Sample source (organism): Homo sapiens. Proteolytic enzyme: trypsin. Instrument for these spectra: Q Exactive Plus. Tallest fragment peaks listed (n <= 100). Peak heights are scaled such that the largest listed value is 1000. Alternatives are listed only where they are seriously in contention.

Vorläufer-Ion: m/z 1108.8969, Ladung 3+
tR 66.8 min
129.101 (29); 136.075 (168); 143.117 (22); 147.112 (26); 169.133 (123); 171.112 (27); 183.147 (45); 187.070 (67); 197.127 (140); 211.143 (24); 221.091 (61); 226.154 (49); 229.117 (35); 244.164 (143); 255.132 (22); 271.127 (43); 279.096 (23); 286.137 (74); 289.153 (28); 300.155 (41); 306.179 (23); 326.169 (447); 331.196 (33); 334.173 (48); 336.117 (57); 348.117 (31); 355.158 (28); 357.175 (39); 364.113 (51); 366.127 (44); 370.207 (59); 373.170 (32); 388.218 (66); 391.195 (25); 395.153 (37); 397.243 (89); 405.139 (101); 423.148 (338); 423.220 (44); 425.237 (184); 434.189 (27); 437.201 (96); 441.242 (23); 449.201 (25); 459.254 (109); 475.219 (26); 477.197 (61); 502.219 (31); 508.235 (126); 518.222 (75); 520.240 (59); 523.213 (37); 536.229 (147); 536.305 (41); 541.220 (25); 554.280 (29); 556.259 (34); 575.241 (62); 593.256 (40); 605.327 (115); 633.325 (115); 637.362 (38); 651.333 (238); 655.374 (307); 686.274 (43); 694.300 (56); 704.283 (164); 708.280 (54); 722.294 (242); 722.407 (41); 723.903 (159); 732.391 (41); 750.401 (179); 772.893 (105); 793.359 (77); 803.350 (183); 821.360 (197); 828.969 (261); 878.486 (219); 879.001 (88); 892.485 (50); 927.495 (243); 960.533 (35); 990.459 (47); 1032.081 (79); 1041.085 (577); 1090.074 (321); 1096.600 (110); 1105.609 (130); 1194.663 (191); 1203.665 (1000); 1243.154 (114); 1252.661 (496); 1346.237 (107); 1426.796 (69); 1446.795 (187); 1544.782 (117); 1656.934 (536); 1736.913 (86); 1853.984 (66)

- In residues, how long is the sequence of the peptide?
  32 residues long.

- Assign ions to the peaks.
  147.112: y1+ +K
244.164: y2+ +P
331.196: y3+ +S
388.218: y4+ +G
459.254: y5+ +A
655.374: y7+ +PV
990.459: y10+ +PAS(ph)
1544.782: y15+
772.893: y15++
1853.984: y18+ +VPL
927.495: y18++
1090.074: y21++ +PLD
1252.661: y24++ +PVE
366.127: b3+ +SDY
423.148: b4+ +G
536.229: b5+ +I
593.256: b6+ +G
722.294: b7+ +E
821.360: b8+ +V
129.101: y1-H2O+
226.154: y2-H2O+
370.207: y4-H2O+
441.242: y5-H2O+
637.362: y7-H2O+
892.485: y10-H3PO4+
1446.795: y15-H3PO4+
723.903: y15-H3PO4++
1656.934: y17-H3PO4+
1736.913: y17-H2O+
828.969: y17-H3PO4++
1041.085: y21-H3PO4++
1105.609: y22-H3PO4++
1203.665: y24-H3PO4++
1346.237: y27-H3PO4++
348.117: b3-H2O+
405.139: b4-H2O+
518.222: b5-H2O+
575.241: b6-H2O+
704.283: b7-H2O+
803.350: b8-H2O+
1243.154: b24-H2O++
395.153: a4+
508.235: a5+
694.300: a7+
143.117: int(GI-CO)
169.133: int(VP-CO)
171.112: int(GI)
183.147: int(PL-CO)
187.070: int(GE)
197.127: int(VP)
211.143: int(PL)
221.091: int(YG)
229.117: int(EV)
279.096: int(DY)
286.137: int(GEV)
300.155: int(IGE)
326.169: int(EVP)
334.173: int(YGI)
336.117: int(DYG)
357.175: int(GIGE)
391.195: int(YGIG)
423.220: int(PVEP)
425.237: int(EVPV)
449.201: int(DYGI)
536.305: int(PVEPL)
651.333: int(PVEPLD)
136.075: Y immonium

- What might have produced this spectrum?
  SDYGIGEVPVEPLDVPLPSTIRPAS(ph)PVAGSPK (very high, 99%)

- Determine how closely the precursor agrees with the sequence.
  The m/z calculates to 1108.8970, so the error is -0.1 ppm.

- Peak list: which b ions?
  b3, b4, b5, b6, b7 and b8.